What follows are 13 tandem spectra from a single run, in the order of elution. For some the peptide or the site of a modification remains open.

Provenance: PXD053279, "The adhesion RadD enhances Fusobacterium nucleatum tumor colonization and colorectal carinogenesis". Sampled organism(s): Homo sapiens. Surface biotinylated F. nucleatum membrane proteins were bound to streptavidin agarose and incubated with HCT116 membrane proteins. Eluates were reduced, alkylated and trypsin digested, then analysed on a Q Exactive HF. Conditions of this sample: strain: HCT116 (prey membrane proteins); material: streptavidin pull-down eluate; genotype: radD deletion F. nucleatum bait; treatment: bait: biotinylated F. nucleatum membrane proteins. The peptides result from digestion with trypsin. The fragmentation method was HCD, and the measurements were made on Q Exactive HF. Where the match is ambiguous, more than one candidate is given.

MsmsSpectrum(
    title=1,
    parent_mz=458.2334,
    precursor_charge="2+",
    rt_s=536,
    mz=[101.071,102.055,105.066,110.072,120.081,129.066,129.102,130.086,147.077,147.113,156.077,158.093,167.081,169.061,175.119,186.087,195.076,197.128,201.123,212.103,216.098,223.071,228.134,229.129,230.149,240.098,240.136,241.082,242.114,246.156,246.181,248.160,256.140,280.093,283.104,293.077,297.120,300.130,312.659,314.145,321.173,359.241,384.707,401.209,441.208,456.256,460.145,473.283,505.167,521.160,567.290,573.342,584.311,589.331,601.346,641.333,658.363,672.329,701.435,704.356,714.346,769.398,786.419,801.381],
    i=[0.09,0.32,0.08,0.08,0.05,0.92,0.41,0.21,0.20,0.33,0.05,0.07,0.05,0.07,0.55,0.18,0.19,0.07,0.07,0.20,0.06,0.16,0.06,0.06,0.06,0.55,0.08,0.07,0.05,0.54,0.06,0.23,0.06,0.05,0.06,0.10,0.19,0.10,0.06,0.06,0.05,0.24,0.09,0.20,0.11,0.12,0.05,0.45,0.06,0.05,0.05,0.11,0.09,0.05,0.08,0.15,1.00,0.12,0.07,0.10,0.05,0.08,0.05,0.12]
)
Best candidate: EQGQNLAR
Confidence in the match: fairly high, 90%
Neutral mass: 914.452 Da
Ions assigned:
658.363: y6
240.098: b2-H2O
175.119: y1
246.156: y2
473.283: y4
102.055: a1
359.241: y3
297.120: b3-H2O
186.087: int(QG)
641.333: y6-NH3
456.256: y4-NH3
300.130: int(GQN)
101.071: Imm-Q
584.311: y5-NH3
601.346: y5
769.398: y7-NH3
158.093: y1-NH3
241.082: b2-NH3
229.129: y2-NH3
228.134: int(NL)
314.145: int(QGQ)
321.173: y6-NH3^2
786.419: y7

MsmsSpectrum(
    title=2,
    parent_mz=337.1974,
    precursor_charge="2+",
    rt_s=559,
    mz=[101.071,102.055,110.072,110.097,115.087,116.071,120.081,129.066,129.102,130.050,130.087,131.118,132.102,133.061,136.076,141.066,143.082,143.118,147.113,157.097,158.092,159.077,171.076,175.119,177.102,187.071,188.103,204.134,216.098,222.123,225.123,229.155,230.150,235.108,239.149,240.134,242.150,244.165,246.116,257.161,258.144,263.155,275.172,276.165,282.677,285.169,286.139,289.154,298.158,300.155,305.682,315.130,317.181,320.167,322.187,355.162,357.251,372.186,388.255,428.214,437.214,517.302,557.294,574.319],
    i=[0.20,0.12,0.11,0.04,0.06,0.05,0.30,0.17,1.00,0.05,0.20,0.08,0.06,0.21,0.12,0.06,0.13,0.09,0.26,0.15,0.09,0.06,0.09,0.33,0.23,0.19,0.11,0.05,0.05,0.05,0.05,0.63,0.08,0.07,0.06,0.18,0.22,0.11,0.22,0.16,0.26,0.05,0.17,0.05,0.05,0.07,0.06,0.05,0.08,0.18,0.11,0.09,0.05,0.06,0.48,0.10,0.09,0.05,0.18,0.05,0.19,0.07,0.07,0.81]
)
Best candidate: VAEVAGK
Confidence in the match: medium, 70%
Neutral mass: 672.380 Da
Ions assigned:
129.102: y1-H2O
574.319: y6
147.113: y1
258.144: y3-NH3
130.087: y1-NH3
300.155: b3
275.172: y3
257.161: y3-H2O
102.055: Imm-E
143.118: a2
557.294: y6-NH3
204.134: y2

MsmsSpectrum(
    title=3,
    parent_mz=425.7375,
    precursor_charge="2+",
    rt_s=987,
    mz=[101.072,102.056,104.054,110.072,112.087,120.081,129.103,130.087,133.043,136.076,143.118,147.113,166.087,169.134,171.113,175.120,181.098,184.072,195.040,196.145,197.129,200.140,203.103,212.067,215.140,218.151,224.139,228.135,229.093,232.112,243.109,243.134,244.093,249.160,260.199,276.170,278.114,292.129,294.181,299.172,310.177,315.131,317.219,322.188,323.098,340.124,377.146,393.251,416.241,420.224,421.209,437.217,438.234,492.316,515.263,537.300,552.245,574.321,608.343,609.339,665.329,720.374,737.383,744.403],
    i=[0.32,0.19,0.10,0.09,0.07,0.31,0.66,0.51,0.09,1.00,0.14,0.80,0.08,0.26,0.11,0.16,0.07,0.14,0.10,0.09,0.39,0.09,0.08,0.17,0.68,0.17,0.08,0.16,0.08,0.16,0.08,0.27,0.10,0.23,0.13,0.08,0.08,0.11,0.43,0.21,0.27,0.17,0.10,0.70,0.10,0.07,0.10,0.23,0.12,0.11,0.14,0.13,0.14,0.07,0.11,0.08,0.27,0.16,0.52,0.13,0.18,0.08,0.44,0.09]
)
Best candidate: LEAVQYK
Confidence in the match: fairly high, 95%
Neutral mass: 849.460 Da
Ions assigned:
136.076: Imm-Y
147.113: y1
215.140: a2
129.103: y1-H2O
608.343: y5
130.087: y1-NH3
737.383: y6
101.072: Imm-Q
310.177: y2
243.134: b2
299.172: int(AVQ)
102.056: Imm-E
438.234: y3
421.209: y3-NH3
420.224: y3-H2O
537.300: y4

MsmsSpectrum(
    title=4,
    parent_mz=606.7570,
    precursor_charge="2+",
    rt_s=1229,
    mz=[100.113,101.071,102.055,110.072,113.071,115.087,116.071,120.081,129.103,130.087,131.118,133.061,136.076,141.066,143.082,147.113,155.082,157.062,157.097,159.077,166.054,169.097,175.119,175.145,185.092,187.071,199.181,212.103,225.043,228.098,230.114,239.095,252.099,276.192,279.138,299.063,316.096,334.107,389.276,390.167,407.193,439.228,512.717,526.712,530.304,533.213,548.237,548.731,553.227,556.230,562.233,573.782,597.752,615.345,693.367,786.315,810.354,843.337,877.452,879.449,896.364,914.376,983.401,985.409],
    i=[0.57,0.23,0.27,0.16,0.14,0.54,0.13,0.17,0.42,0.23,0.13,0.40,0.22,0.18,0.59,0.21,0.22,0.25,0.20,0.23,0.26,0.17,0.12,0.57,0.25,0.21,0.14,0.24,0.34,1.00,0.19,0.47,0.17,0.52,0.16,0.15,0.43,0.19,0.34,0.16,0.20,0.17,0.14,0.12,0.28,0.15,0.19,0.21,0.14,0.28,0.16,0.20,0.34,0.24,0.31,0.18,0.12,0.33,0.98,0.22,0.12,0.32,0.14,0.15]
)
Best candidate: not identified
Neutral mass: 1211.499 Da

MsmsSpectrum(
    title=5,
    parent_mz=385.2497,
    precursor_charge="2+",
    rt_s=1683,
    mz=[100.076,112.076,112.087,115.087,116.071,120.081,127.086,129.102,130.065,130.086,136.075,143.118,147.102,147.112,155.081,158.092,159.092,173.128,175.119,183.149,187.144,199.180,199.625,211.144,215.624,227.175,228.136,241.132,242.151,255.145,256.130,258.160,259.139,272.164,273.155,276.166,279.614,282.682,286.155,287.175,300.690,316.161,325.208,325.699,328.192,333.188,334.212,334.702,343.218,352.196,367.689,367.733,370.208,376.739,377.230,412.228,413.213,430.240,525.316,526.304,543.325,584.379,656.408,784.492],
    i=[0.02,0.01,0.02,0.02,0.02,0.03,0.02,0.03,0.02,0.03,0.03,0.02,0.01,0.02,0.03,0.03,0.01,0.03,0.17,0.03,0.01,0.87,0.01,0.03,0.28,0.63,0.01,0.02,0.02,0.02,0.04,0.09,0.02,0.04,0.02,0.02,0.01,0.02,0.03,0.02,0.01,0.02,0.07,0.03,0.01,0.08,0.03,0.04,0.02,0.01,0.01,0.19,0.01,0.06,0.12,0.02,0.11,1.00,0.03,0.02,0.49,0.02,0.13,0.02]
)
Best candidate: LLLPGTR
Confidence in the match: fairly high, 95%
Neutral mass: 768.485 Da
Ions assigned:
430.240: y4
199.180: a2
227.175: b2
543.325: y5
215.624: y4^2
175.119: y1
656.408: y6
413.213: y4-NH3
333.188: y3
376.739: parent-NH3^2
256.130: int(PGT)
272.164: y5^2
158.092: y1-NH3
211.144: int(LP)
525.316: y5-H2O
183.149: int(LP-CO)
155.081: int(PG)
412.228: y4-H2O
259.139: y2-NH3
276.166: y2
112.087: Imm-R-NH3
316.161: y3-NH3
127.086: int(PG-CO)

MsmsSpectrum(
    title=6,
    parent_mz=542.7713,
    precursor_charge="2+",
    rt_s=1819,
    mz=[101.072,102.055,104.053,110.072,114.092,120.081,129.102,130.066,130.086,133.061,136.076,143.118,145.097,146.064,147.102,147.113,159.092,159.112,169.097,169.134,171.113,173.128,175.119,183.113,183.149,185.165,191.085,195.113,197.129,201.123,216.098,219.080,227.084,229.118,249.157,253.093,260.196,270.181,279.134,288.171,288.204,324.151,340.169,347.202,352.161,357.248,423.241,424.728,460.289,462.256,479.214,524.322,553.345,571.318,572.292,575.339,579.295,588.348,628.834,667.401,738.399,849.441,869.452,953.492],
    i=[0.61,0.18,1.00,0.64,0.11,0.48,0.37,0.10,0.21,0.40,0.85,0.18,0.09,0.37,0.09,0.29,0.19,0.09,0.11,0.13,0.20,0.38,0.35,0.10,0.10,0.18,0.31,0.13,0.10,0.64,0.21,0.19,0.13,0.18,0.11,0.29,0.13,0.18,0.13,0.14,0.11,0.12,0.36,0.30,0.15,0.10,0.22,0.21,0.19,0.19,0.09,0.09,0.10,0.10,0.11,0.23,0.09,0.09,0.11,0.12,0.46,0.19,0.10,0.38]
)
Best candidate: MSQYLDSLK
Confidence in the match: fairly high, 95%
Neutral mass: 1083.528 Da
Ions assigned:
104.053: Imm-M
136.076: Imm-Y
101.072: Imm-Q
738.399: y6
953.492: y8
129.102: y1-H2O
191.085: a2
147.113: y1
575.339: y5
424.728: y7-H2O^2
130.086: y1-NH3
462.256: y4
849.441: y7-NH3
219.080: b2
288.171: y5^2
260.196: y2
479.214: int(YLDS)

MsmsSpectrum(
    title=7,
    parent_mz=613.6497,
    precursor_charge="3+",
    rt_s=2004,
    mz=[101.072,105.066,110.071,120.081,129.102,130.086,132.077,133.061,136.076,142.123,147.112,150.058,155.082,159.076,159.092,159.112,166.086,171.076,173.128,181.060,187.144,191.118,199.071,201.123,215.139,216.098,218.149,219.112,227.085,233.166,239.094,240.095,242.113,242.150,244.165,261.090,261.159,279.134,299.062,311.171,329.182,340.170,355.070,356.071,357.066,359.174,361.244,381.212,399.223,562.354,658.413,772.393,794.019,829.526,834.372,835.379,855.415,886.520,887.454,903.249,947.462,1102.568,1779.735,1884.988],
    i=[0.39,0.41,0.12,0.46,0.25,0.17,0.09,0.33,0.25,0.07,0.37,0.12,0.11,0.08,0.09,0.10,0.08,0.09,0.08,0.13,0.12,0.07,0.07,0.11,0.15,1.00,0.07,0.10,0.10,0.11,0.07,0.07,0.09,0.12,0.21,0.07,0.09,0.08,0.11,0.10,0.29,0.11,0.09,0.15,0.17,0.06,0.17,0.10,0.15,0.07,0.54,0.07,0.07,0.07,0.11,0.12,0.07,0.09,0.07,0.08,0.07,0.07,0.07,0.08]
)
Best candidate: not identified
Neutral mass: 1837.927 Da

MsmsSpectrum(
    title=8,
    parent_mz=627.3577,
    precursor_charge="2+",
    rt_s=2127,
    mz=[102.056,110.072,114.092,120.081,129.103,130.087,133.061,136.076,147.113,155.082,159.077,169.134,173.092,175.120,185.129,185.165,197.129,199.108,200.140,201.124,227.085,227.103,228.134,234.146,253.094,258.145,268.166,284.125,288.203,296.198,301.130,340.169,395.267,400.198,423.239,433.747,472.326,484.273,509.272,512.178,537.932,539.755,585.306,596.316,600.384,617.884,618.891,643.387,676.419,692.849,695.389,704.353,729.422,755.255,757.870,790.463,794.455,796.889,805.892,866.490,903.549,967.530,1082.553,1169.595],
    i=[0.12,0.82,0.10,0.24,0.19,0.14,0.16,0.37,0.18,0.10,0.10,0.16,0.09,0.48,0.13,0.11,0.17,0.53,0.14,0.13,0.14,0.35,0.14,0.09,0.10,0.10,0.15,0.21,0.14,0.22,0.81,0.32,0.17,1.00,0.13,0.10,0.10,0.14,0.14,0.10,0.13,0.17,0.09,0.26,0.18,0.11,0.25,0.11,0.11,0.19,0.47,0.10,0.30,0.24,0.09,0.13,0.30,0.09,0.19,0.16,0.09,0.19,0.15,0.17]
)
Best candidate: KASTHAVDRLR
Confidence in the match: fairly high, 85%
Neutral mass: 1252.701 Da
Ions assigned:
110.072: Imm-H
175.120: y1
695.389: b7
729.422: y6
596.316: b6
967.530: y8
866.490: y7
288.203: y2
200.140: b2
484.273: y8^2
433.747: y7^2

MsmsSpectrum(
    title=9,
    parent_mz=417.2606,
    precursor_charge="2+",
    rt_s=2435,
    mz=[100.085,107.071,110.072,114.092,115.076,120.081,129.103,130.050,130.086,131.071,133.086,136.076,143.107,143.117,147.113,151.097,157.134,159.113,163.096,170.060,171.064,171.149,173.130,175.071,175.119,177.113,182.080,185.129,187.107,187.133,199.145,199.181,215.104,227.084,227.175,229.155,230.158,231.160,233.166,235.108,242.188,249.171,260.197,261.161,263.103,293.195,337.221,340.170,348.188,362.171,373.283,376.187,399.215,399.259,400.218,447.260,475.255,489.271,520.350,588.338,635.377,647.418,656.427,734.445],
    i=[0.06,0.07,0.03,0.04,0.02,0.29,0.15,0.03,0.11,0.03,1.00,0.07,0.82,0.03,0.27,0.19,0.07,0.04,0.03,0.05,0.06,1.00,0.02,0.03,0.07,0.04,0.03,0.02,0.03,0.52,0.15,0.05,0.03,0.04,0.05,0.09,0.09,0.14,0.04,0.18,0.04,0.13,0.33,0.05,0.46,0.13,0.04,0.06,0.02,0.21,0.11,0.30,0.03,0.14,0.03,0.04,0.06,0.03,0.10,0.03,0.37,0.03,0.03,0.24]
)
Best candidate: VVDFLLK
Confidence in the match: fairly high, 95%
Neutral mass: 832.507 Da
Ions assigned:
171.149: a2
635.377: y5
260.197: y2
376.187: int(DFL)
120.081: Imm-F
147.113: y1
734.445: y6
362.171: int(VDF)
199.145: b2
129.103: y1-H2O
373.283: y3
130.086: y1-NH3
520.350: y4
475.255: int(VDFL)
242.188: y2-H2O
489.271: int(DFLL)

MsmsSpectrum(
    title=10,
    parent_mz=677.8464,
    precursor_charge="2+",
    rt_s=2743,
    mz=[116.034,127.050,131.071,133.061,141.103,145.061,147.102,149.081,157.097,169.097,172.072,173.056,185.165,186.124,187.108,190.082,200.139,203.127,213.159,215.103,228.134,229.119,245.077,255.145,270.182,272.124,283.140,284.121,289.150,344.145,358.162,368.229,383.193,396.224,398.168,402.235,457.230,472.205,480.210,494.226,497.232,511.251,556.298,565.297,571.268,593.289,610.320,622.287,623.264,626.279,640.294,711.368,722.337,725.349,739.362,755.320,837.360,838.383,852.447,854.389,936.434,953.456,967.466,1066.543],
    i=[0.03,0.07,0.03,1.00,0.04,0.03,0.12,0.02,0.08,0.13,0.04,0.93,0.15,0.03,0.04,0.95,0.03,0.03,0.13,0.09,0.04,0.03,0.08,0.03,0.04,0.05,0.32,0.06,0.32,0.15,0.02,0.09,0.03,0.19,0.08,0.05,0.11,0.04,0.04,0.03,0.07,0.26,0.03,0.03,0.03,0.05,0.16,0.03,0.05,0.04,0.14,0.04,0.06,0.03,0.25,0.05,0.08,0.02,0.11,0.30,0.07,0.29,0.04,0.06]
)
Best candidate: no peptide assigned
Neutral mass: 1353.678 Da

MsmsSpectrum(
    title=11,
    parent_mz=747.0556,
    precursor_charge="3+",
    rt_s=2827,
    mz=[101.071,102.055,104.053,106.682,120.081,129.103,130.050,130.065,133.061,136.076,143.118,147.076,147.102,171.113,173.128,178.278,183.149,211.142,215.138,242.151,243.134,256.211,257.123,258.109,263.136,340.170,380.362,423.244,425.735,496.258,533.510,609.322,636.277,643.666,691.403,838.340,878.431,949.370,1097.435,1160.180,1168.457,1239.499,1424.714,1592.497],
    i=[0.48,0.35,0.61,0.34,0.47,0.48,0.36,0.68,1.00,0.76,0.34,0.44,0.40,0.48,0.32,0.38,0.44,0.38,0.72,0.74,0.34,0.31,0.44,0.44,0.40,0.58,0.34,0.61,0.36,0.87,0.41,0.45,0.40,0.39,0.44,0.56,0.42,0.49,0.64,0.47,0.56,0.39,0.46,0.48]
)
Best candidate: none found
Neutral mass: 2238.145 Da

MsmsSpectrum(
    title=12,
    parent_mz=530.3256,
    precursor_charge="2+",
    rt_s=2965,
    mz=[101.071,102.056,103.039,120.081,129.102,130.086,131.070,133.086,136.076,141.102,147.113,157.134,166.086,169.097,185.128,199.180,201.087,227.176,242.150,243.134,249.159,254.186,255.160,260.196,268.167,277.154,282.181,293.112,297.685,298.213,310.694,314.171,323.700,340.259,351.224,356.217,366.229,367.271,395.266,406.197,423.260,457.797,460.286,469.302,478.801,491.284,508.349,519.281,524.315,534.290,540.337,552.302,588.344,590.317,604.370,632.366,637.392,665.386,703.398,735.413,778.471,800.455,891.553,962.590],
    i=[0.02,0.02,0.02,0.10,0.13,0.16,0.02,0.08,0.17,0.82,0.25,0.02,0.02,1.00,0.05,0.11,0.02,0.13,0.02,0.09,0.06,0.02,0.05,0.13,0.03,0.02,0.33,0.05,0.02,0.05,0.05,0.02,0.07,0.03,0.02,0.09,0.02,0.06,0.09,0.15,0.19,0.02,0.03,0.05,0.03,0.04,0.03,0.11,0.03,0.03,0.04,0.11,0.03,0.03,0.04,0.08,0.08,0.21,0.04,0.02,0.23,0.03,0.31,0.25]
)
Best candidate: PALLLEYIK
Confidence in the match: fairly high, 90%
Neutral mass: 1058.637 Da
Ions assigned:
169.097: b2
141.102: a2
282.181: b3
891.553: y7
147.113: y1
962.590: y8
778.471: y6
665.386: y5
423.260: y3
136.076: Imm-Y
130.086: y1-NH3
406.197: int(LEY)
227.176: int(LL)
260.196: y2
129.102: y1-H2O
552.302: y4
519.281: int(LLEY)
199.180: int(LL-CO)
356.217: int(LLE)
395.266: b4
243.134: int(LE)
637.392: b6
367.271: a4
249.159: int(YI-CO)
293.112: int(EY)
298.213: int(ALL)
469.302: int(LLLE)
185.128: int(AL)
508.349: b5
534.290: y4-H2O
340.259: int(LLL)
800.455: b7
157.134: int(AL-CO)
102.056: Imm-E
254.186: a3
277.154: int(YI)

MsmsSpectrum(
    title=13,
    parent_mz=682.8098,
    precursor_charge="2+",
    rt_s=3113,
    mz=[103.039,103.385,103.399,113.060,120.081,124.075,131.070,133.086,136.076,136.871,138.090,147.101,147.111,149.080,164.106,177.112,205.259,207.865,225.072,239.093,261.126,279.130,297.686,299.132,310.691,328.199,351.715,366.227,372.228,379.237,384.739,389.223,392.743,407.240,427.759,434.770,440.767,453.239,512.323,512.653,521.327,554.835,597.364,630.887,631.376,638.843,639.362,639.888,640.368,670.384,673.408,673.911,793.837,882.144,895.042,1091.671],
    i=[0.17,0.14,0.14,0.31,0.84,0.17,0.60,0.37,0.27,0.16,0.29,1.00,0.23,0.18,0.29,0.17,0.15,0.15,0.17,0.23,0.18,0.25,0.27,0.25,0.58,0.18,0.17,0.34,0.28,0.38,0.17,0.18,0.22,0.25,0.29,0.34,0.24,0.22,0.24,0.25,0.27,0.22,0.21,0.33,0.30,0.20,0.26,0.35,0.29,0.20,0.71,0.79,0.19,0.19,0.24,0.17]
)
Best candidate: not identified
Neutral mass: 1363.605 Da